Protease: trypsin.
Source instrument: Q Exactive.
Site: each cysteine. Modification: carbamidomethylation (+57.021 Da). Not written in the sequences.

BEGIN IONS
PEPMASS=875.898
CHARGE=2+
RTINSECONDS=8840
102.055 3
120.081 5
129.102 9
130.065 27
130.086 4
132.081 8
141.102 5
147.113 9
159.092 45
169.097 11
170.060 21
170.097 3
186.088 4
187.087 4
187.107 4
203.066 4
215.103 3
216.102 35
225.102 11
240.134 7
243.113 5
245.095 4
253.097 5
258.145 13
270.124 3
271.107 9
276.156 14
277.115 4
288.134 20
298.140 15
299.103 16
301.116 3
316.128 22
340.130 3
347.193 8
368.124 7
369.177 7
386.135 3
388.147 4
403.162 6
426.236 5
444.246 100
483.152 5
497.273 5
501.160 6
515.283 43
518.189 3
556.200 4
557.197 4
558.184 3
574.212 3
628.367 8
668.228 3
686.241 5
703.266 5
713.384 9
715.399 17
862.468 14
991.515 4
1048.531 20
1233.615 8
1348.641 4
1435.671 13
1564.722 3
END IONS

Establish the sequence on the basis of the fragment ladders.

The precursor m/z of 875.898 at charge 2+ translates to a neutral mass of 1749.781 Da.

Beginning at water plus a proton (19.018), read the y ions from the C-terminus:
y1 147.113: +128.095 = K
y2 276.156: +129.043 = E
y3 347.193: +71.037 = A
y4 444.246: +97.053 = P
y5 515.283: +71.037 = A
y6 628.367: +113.084 = L/I
y7 715.399: +87.032 = S
y8 862.468: +147.069 = F
y9 991.515: +129.047 = E
y10 1048.531: +57.016 = G
y12 1233.615: +185.084 = possibly A + N, or G + Q (order not shown)
y13 1348.641: +115.026 = D
y14 1435.671: +87.030 = S
y15 1564.722: +129.051 = E
Last y ion to MH+: 186.07 = W

b series | from N-terminus | start H+ (1.007):
b2 316.128: +315.121 = possibly E + W (order not shown)
b3 403.162: +87.034 = S
b4 518.189: +115.027 = D
b6 703.266: +185.077 = possibly A + N, or G + Q (order not shown)

These steps get as far as WESD[185.077 Da]GEFSLAPAEK, leaving the gaps open. L = Leu or Ile.

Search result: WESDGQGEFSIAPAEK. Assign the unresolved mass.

185.077 = GQ (calculated 185.080)
The peptide's calculated mass is 1749.785 Da.

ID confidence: high, 99%
Annotation:
| m/z | ion |
|---|---|
| 102.055 | E immonium |
| 120.081 | F immonium |
| 129.102 | y1-H2O |
| 130.086 | y1-NH3 |
| 141.102 | int. AP-CO |
| 147.113 | y1 |
| 159.092 | W immonium |
| 169.097 | int. AP |
| 186.088 | int. GQ |
| 203.066 | int. SD |
| 240.134 | int. APA |
| 258.145 | y2-H2O |
| 276.156 | y2 |
| 288.134 | a2 |
| 298.140 | int. PAE |
| 301.116 | int. DGQ |
| 316.128 | b2 |
| 347.193 | y3 |
| 369.177 | int. APAE |
| 388.147 | int. SDGQ |
| 403.162 | b3 |
| 426.236 | y4-H2O |
| 444.246 | y4 |
| 497.273 | y5-H2O |
| 515.283 | y5 |
| 518.189 | b4 |
| 557.197 | b5-H2O |
| 628.367 | y6 |
| 686.241 | b6-NH3 |
| 703.266 | b6 |
| 715.399 | y7 |
| 862.468 | y8 |
| 991.515 | y9 |
| 1048.531 | y10 |
| 1233.615 | y12 |
| 1348.641 | y13 |
| 1435.671 | y14 |
| 1564.722 | y15 |